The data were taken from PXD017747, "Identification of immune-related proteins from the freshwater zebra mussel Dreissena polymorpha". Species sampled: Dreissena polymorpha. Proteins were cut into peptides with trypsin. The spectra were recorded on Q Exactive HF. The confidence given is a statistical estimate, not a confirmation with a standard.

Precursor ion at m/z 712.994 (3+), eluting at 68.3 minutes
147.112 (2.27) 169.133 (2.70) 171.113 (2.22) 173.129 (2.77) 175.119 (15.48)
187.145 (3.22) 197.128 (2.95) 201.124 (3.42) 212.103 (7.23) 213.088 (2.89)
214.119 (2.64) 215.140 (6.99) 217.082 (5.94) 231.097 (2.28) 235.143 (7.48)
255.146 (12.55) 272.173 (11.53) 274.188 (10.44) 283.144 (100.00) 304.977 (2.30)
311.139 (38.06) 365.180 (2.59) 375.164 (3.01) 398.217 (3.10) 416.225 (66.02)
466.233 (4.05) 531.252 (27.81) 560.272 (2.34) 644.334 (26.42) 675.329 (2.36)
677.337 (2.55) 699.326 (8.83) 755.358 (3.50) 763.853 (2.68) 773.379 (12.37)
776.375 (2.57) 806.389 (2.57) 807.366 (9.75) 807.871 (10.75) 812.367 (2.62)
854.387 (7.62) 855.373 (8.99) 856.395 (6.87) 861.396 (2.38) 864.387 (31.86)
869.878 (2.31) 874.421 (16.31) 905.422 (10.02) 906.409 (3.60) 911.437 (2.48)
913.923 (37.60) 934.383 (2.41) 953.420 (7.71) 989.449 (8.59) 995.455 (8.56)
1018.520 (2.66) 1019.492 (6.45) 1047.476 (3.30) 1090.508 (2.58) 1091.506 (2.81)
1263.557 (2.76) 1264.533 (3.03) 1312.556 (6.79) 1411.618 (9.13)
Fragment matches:
175.12 y1 +R
272.17 y2 +P
416.23 y4 +GS
531.25 y5 +D
644.33 y6 +L
773.38 y7 +E
874.42 y8 +T
989.45 y9 +D
1090.51 y10 +T
763.85 y14(2+)
807.37 y15(2+) +S
864.39 y16(2+) +N
913.92 y17(2+) +V
995.46 y18(2+) +Y
311.14 b2 +FY
934.38 b8
1047.48 b9 +L
1263.56 b11 +TD
255.15 y2-NH3
398.22 y4-H2O
283.14 a2
187.15 int TL-CO
197.13 int TL-H2O
213.09 int TE-H2O
214.12 int VN
215.14 int TL
217.08 int TD
231.10 int TE
807.87 y15(2+)+i
1091.51 y10+i
ID: FYVNSEATLTDTELDGSPR and a sodium ion in place of a proton (+21.982 Da), position not fixed by the fragments (0.90)
From protein: Vitellogenin domain-containing protein (DPMN_192633, A0A9D4BFA6); Residues: 1505-1523; Protein's organism: Dreissena polymorpha